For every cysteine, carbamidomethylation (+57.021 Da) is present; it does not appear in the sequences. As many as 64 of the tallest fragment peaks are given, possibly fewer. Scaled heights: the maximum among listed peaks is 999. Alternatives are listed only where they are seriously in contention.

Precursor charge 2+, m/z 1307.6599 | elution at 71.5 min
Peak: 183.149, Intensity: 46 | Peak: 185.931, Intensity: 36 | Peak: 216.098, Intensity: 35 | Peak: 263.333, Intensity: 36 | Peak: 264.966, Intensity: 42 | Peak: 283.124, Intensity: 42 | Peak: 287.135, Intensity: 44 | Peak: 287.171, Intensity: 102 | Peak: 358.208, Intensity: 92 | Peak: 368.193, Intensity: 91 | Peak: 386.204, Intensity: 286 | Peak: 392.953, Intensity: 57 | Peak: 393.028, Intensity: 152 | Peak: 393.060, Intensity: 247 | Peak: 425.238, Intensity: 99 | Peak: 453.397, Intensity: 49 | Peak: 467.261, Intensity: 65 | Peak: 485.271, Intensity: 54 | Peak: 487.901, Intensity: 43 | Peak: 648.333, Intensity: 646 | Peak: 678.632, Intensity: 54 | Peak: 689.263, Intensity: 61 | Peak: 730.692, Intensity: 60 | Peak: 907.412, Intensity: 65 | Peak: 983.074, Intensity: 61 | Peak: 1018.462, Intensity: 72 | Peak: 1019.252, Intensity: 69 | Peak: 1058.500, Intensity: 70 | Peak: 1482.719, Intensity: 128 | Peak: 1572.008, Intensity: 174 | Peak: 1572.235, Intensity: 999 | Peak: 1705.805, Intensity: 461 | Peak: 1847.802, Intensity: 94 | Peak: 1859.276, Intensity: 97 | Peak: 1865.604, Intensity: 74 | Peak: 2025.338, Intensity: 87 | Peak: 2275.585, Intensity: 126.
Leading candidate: TGGVAVPLVDPNQFALQGSDPQEFK, good, 90%
Mods: none
Formula: C117H180N30O38
Precursor error: -0.9 ppm
Intensity explained: 38%
Species: Schistosoma mansoni
Order taken from the database: T1-G3, V4-A5, P7-D10, P11-Q17, G18-D20, P21-K25
Annotated peaks: y(5) at 648.33, y(8) at 907.41, y(15) at 1705.81, b(3) at 216.10, b(5) at 386.20, b(6) at 485.27, b(5)-H2O at 368.19, b(6)-H2O at 467.26, a(5) at 358.21, int PLVD at 425.24

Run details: Sample species: Schistosoma mansoni. Sample conditions: material: esophageal fragment of adult worm; time: adult, 45 days after mouse infection. Digestion of the proteins employed trypsin. Instrument: Q Exactive HF.